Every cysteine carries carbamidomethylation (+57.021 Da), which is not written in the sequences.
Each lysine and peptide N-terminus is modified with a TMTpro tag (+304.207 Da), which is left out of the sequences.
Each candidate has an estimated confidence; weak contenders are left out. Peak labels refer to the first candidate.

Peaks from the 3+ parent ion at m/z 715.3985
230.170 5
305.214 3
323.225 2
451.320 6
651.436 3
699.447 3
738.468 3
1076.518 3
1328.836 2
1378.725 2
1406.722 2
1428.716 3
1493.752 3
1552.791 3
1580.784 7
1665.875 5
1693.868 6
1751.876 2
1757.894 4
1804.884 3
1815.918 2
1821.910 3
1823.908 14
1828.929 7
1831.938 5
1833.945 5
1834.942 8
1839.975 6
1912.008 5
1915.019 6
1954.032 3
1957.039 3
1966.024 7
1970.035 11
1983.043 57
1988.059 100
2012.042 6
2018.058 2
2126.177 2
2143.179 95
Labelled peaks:
- y1, 451.320
- y3, 651.436
- y4, 738.468
- y10, 1428.716
- b10, 1406.722
- b11, 1493.752
- b12, 1580.784
- b13, 1693.868
- y12-H2O, 1665.875
- b4-NH3, 699.447
- a10, 1378.725
- a12, 1552.791
- tag ion, 305.214
What it could be:
1. GVVRPSMSQCSSLK (90%)
Modifications: only the fixed ones; Formula: C78[13C]14H160N22[15N]4O27S2; Calculated monoisotopic mass: 2143.1739 Da; Precursor mass error: -0.1 ppm; Bonds covered: 5 of 13; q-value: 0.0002; From protein: IQ motif and SEC7 domain-containing protein 1 (Iqsec1, A0A0G2JUG7); Protein positions: 880-893; Taxon: Rattus norvegicus; Observed mass: 2143.174 Da

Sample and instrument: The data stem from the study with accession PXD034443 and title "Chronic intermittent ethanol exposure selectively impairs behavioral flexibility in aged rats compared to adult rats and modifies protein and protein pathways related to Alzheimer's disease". The sample under study is from Rattus norvegicus. Recorded for this sample: material: hippocampus; time: young adult (8 weeks old at start); tmt mix: ethanol gavage and water gavage rats; fraction: 14. Proteins were proteolysed with trypsin. Data were collected on Q Exactive HF.